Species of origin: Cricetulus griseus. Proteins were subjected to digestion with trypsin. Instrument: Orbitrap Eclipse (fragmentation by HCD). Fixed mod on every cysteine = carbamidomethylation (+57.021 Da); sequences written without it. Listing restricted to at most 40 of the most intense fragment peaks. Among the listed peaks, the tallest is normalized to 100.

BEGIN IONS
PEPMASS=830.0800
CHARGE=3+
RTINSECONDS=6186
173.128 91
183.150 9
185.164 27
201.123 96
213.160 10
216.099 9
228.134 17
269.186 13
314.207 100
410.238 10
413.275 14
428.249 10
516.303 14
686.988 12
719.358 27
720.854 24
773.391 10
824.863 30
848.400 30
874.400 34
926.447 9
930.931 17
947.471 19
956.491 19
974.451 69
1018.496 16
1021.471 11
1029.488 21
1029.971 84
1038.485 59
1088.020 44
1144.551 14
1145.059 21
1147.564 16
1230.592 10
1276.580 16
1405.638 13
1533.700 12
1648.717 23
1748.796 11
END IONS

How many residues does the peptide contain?
Its length is 22 residues.

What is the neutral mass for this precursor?
First m/z − 1.00728, then × 3: 2487.218 Da.

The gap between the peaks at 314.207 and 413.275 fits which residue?
Here the gap is 99.068, a match for valine (V) with its residue mass of 99.068.

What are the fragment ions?
173.13 a(2); 185.16 int LV-CO; 201.12 b(2); 213.16 int LV; 216.10 int QS; 228.13 int VQ; 314.21 b(3); 413.28 b(4); 428.25 int LVQS; 719.36 y(6); 824.86 y(14)++; 848.40 y(7); 874.40 y(15)++; 930.93 y(16)++; 947.47 y(8); 974.45 y(17)++; 1018.50 y(9); 1029.49 y(18)-H2O++; 1029.97 y(18)-NH3++; 1038.49 y(18)++; 1088.02 y(19)++; 1144.55 y(20)++; 1145.06 y(20)++ M+1; 1147.56 y(10); 1276.58 y(11); 1405.64 y(12); 1533.70 y(13); 1648.72 y(14)

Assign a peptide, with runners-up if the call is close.
SLLVQSLVDQEEEAVEGEEKEK
Chance of being right: 99%
Close rivals: none found

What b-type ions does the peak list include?
b2, b3 and b4.

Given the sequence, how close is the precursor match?
Calculation gives m/z 830.0815, hence an error of -1.9 ppm.